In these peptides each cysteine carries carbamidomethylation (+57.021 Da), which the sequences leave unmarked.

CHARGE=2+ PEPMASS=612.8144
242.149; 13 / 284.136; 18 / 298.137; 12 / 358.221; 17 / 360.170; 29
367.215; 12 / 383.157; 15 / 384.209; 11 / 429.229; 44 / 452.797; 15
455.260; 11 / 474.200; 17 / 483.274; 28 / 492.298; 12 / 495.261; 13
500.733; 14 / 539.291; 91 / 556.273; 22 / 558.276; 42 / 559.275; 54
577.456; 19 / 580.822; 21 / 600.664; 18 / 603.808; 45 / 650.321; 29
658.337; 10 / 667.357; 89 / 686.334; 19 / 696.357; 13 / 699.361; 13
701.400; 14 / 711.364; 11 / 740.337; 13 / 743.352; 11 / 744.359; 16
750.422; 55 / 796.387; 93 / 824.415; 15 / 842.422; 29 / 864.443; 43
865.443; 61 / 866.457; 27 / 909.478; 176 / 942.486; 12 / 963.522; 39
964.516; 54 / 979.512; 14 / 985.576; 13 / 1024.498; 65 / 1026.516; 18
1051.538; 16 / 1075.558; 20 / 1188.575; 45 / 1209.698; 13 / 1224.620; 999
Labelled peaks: y3 (284.14), y6 (539.29), y7 (667.36), y8 (796.39), y9 (909.48), y10 (1024.50), b3 (429.23), b4 (558.28), b5 (686.33), b6 (743.35), b7 (842.42), y7-NH3 (650.32), b2-H2O (298.14), b7-H2O (824.42), b10-H2O (1051.54), a5 (658.34), prec-H2O++ (603.81), prec (1224.62)
Candidate peptides: {"K(lac)DLEQGVVGAH": "highly likely"}
Modified residues: lactylation on K1; Chemical formula: C52H85N15O19; Matched intensity: 68%; Cleavages seen: 8 of 10; Taxon: Mus musculus; Observed mass: 1223.614 Da; Cleavage: one end was not made by the enzyme

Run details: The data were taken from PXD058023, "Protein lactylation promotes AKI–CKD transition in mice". The sample was prepared from Mus musculus. Experimental condition: material: kidney. The protein sample was treated with trypsin for digestion. Analysis was carried out on timsTOF Pro. The peak lists were processed by MaxQuant, which moves fragments of known charge to their 1+ m/z.